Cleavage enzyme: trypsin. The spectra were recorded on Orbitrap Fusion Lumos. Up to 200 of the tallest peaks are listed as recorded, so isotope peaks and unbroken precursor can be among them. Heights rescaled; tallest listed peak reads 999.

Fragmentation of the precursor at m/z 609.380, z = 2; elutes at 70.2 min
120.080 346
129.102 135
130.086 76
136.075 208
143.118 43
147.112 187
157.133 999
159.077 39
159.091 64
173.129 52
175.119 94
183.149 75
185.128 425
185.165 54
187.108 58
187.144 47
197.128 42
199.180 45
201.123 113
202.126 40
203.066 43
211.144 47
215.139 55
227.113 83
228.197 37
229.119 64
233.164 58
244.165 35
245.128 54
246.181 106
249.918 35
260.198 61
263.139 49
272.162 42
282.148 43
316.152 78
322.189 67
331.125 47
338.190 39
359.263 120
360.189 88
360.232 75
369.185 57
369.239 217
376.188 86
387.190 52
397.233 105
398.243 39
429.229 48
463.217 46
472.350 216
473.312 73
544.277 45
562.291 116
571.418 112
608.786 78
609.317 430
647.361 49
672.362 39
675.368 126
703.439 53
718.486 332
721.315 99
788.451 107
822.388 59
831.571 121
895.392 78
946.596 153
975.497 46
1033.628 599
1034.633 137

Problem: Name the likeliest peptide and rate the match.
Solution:
* ALSDLFVLLVK 0.99

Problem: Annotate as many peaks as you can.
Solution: [(120.080, "immonium F"), (129.102, "y1-H2O+"), (130.086, "y1-NH3+"), (147.112, "y1+"), (157.133, "a2+"), (173.129, "int(LS-CO)"), (185.128, "b2+"), (201.123, "int(LS)"), (202.126, "int(LS) isotope"), (203.066, "int(SD)"), (229.119, "int(DL)"), (244.165, "a3+"), (246.181, "y2+"), (272.162, "b3+"), (316.152, "int(LSD)"), (359.263, "y3+"), (376.188, "int(DLF)"), (387.190, "b4+"), (463.217, "int(SDLF)"), (472.350, "y4+"), (473.312, "int(LFVL)"), (571.418, "y5+"), (718.486, "y6+"), (831.571, "y7+"), (946.596, "y8+"), (1033.628, "y9+"), (1034.633, "y9+ isotope")]

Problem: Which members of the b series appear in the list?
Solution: b2, b3 and b4.

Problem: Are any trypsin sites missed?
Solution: There are none.

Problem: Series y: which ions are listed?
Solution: y1, y2, y3, y4, y5, y6, y7, y8 and y9.